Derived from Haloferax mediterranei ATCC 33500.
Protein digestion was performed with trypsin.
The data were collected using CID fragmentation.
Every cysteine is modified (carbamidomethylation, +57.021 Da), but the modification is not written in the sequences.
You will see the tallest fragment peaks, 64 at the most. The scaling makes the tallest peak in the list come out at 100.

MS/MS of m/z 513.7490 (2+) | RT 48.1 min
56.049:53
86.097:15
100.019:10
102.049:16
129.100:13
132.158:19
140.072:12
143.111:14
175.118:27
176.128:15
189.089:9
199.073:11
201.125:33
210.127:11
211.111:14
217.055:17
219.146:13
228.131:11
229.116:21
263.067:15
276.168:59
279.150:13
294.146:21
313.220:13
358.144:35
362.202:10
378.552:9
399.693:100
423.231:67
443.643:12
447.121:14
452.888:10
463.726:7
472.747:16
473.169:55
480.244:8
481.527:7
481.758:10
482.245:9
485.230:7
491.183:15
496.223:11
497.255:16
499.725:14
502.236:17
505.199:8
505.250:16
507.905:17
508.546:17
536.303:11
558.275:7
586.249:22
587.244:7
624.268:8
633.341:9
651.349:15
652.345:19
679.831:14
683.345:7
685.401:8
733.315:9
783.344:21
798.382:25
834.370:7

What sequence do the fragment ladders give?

A precursor at m/z 513.7490 with charge 2+ means a neutral mass of 1025.483 Da.

y series, read from the C-terminus, beginning at water plus a proton (19.018):
y1 175.118: +156.100 = R
y2 276.168: +101.050 = T
y3 423.231: +147.063 = F
y5 651.349: +228.118 = tentatively D + L/I, or E + V, order unknown
y6 798.382: +147.033 = M(+15.99)
MH+ - last y ion: 228.11 = tentatively D + L/I, or E + V, or M + P, order unknown

Reading the b ions from the N-terminus, with a proton (1.007) as the start:
b2 229.116: +228.109 = tentatively D + L/I, or E + V, or M + P, order unknown
b4 491.183: +262.067 = tentatively D + M(+15.99), or M + M, order unknown

b 491.183 plus y 651.349 differs from the neutral mass plus two protons by 115.03 = D
b 491.183 plus y 423.231 differs from the neutral mass plus two protons by 113.08 = L/I

Result: {228.109}M(ox)DLFTR, incomplete where a mass is shown. I and L are not distinguished.

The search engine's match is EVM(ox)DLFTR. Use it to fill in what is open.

Gap 228.109 -> EV (228.111)
Peptide mass: 1025.485 Da (calculated).

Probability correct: 99%
Peak annotations:
- Imm-L/I, 86.10
- y1, 175.12
- a2, 201.13
- b2-H2O, 211.11
- b2, 229.12
- int M(ox)D, 263.07
- y2, 276.17
- b3-H2O, 358.14
- y6^2+, 399.69
- y3, 423.23
- b4-H2O, 473.17
- b4, 491.18
- b5-H2O, 586.25
- y5-H2O, 633.34
- y5, 651.35
- b6-H2O, 733.32
- y6, 798.38
- b7-H2O, 834.37